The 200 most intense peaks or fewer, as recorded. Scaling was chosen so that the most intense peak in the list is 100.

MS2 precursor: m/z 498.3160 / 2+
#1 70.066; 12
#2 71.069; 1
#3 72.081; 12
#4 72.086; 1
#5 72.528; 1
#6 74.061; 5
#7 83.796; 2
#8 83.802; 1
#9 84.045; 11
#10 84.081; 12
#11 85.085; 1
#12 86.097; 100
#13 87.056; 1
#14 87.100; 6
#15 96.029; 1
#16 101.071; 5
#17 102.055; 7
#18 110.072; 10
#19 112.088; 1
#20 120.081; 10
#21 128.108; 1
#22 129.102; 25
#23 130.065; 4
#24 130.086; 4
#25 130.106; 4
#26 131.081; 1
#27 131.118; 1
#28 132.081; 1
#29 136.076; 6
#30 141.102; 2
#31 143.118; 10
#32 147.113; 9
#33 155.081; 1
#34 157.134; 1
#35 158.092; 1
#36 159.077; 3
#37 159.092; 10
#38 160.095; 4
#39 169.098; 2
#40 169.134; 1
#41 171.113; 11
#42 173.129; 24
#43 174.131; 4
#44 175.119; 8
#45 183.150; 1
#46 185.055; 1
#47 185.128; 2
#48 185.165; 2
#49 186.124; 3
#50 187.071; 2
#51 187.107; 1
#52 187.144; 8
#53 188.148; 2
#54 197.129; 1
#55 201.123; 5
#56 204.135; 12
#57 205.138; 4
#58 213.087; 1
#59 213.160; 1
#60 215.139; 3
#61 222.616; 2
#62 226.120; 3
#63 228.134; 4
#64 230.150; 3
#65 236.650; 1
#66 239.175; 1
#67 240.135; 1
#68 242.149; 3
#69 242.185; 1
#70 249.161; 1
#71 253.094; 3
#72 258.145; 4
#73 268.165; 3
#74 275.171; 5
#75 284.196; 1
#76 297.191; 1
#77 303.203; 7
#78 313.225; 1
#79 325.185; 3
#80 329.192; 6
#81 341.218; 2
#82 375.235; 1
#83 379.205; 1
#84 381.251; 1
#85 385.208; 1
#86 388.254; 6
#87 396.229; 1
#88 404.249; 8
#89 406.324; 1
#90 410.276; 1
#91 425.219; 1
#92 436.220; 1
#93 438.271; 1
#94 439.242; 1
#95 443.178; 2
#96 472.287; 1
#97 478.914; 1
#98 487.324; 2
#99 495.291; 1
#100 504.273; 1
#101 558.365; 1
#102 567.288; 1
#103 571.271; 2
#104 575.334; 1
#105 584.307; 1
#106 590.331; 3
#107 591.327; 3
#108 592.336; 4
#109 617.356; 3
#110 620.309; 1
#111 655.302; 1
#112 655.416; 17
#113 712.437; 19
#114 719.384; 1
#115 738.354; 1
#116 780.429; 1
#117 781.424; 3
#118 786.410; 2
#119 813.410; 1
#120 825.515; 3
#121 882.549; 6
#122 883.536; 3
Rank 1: LGLGPAVIQK, probability 99%
PTMs: none
Monoisotopic mass: 994.6175 Da
Error: -0.1 ppm
Intensity explained: 58%
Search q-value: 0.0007
Protein match: Cyclin-dependent kinase 1 (BJF96_g2740, A0A2J8FLP3)
Residues: 118-127
Taxon: Verticillium dahliae
Measured neutral mass: 994.617 Da
Order not shown by the fragments: none
Peak assignments: 70.066 immonium P; 71.069 immonium P M+1; 72.081 immonium V; 84.045 immonium Q-NH3; 84.081 immonium K-NH3; 85.085 immonium K-NH3 M+1; 86.097 immonium L/I; 87.100 immonium L/I M+1; 101.071 immonium Q; 129.102 y1-H2O; 130.086 y1-NH3; 130.106 y1-H2O M+1; 141.102 internal PA-CO; 143.118 a2; 147.113 y1; 155.081 internal GP; 169.098 internal PA; 171.113 b2; 185.165 internal VI-CO; 213.160 internal VI; 226.120 internal GPA; 228.134 internal GLG; 242.149 internal IQ; 258.145 y2-NH3; 268.165 internal LGP; 275.171 y2; 284.196 b3; 313.225 a4; 325.185 internal GLGP; 341.218 b4; 381.251 internal PAVI; 388.254 y3; 410.276 a5; 438.271 b5; 487.324 y4; 558.365 y5; 655.416 y6; 712.437 y7; 825.515 y8; 882.549 y9

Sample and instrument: The sample comes from Verticillium dahliae JR2. Recorded for this sample: strain: JR2; material: mycelium; medium: simulated xylem medium; time: 2 days; extract: GFP pull-down eluate. Cleavage enzyme: trypsin. Instrument = Q Exactive HF. Processing: isotope clusters collapsed and converted to charge 1; other peaks left as measured.